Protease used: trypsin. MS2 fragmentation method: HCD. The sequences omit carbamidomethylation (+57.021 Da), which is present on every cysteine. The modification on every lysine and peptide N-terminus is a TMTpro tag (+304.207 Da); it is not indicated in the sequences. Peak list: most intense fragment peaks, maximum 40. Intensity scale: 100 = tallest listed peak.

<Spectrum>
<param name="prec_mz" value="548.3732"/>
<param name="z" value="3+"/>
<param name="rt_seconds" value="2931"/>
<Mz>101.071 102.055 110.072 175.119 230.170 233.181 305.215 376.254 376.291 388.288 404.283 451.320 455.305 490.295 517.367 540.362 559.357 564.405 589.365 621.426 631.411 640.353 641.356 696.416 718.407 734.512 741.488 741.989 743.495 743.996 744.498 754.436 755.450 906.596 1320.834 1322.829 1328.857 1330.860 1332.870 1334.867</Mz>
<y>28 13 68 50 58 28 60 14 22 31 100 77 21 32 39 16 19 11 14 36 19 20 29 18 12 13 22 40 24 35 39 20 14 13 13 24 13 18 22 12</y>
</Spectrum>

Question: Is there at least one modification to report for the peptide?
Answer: No modifications to list.

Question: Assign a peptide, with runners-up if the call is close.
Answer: KTAIGIK
Assignment confidence: 99%
Other possibilities: n/a

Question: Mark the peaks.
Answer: 305.215 is intact tag, 451.320 is y1, 455.305 is b3++, 540.362 is b5++, 564.405 is y2, 621.426 is y3, 734.512 is y4, 906.596 is y6
Another precursor seems to contribute: ANVELDHATLVR/3 at m/z 547.98, with 175.119 is y1, 490.295 is b2, 559.357 is y5, 589.365 is b3, 696.416 is y6, 718.407 is b4